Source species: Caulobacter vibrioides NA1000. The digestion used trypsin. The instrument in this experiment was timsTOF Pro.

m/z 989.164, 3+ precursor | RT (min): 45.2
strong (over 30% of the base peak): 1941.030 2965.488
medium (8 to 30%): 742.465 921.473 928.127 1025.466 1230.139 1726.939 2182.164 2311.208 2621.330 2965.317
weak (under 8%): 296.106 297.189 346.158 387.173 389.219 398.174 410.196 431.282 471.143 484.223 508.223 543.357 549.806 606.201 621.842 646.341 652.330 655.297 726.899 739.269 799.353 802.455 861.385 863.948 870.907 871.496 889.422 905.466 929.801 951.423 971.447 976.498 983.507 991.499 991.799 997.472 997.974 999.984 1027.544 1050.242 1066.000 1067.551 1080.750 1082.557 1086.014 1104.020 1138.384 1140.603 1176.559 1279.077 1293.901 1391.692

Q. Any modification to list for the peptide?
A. The answer is yes: carbamidomethylation on C3.

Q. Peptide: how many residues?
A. 26 residues in total.

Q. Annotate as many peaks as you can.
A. 508.223: b4 | 543.357: y5 | 621.842: y12 2+ | 655.297: b5 | 742.465: y7 | 863.948: y16 2+ | 871.496: y8 | 921.473: y17 2+ | 983.507: precursor-NH3 3+ | 997.472: b17 2+ | 997.974: b17 2+ iso1 | 1025.466: b8 | 1027.544: y19 2+ | 1082.557: y20-H2O 2+ | 1104.020: b19-NH3 2+ | 1176.559: b20 2+ | 1726.939: y16 | 1941.030: y18 | 2182.164: y20 | 2311.208: y21 | 2621.330: y23 | 2965.488: precursor

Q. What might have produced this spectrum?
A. AIC[Carbamidomethyl]YFEQIVDVNRDQAATEQALAALR, 99%